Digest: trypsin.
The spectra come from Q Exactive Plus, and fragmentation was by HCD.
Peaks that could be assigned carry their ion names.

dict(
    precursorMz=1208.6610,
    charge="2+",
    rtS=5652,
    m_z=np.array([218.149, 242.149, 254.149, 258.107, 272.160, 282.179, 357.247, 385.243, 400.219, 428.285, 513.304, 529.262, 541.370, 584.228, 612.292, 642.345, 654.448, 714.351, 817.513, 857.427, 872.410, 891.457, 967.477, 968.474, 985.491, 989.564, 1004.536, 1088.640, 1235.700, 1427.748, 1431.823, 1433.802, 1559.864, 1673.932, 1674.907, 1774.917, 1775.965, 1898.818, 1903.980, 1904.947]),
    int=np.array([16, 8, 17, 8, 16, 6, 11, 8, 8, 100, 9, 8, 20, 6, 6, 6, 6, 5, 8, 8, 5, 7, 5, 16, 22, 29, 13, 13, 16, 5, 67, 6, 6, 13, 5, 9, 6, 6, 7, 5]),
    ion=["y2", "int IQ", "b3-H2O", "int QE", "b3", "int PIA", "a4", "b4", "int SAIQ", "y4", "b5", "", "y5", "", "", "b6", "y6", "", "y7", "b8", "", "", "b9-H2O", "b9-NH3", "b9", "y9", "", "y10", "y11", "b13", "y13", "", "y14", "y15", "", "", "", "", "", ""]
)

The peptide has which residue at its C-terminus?
K = lysine.

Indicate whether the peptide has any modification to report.
No, none to report.

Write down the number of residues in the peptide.
The peptide is 22 residues long.

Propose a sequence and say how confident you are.
ISAIQETNQPVFVGDYLLPIAK
Reliability: 99%